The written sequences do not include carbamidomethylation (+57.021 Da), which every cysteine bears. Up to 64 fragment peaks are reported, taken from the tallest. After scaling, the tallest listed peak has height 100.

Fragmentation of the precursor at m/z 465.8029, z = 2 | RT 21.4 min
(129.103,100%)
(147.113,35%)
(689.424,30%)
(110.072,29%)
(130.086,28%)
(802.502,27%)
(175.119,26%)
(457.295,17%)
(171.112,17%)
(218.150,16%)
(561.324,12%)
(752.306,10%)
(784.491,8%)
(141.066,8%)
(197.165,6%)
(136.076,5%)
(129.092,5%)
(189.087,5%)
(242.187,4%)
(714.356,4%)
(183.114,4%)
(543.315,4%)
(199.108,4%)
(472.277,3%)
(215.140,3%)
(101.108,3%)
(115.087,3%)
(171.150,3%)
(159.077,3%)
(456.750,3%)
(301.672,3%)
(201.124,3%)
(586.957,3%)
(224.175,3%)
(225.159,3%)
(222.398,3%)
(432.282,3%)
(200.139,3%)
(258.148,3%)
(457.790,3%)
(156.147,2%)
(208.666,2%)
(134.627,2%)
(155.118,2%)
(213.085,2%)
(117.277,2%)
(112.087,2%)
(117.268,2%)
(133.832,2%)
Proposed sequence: KLKETLAK, 99%
Mods: none; Molecular formula: C42H79N11O12; Calculated monoisotopic mass: 929.5910 Da; Mass error: +0.3 ppm; Intensity explained: 64%; Backbone bonds with an ion: 6 of 7; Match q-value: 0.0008; Protein match: Protein FAM98A (FAM98A, Q8NCA5); Position in protein: 174-181; Taxon: Homo sapiens; Neutral mass: 929.591 Da; Residues whose order the peaks leave open: T5-L6
Marked peaks:
(129.103,100%) y1-H2O
(147.113,35%) y1
(689.424,30%) y6
(110.072,29%) unassigned
(130.086,28%) y1-NH3
(802.502,27%) y7
(175.119,26%) unassigned
(457.295,17%) p-NH3++
(171.112,17%) unassigned
(218.150,16%) y2
(561.324,12%) y5
(752.306,10%) unassigned
(784.491,8%) b7
(141.066,8%) unassigned
(197.165,6%) unassigned
(136.076,5%) unassigned
(129.092,5%) unassigned
(189.087,5%) unassigned
(242.187,4%) b2
(714.356,4%) unassigned
(183.114,4%) unassigned
(543.315,4%) y5-H2O
(199.108,4%) unassigned
(472.277,3%) internal-LKET
(215.140,3%) internal-TL
(101.108,3%) a1
(115.087,3%) unassigned
(171.150,3%) unassigned
(159.077,3%) unassigned
(456.750,3%) unassigned
(301.672,3%) unassigned
(201.124,3%) y2-NH3
(586.957,3%) unassigned
(224.175,3%) b2-H2O
(225.159,3%) b2-NH3
(222.398,3%) unassigned
(432.282,3%) y4
(200.139,3%) y2-H2O
(258.148,3%) unassigned
(457.790,3%) unassigned
(156.147,2%) unassigned
(208.666,2%) unassigned
(134.627,2%) unassigned
(155.118,2%) unassigned
(213.085,2%) unassigned
(117.277,2%) unassigned
(112.087,2%) unassigned
(117.268,2%) unassigned
(133.832,2%) unassigned

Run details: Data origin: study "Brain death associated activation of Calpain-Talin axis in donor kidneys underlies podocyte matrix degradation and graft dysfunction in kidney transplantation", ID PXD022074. Taxon: Homo sapiens. The sample: run type: fraction series; material: kidney cortex biopsy, pooled; fraction: gel slice 12. The proteins had been digested by trypsin. Instrument | Q Exactive HF.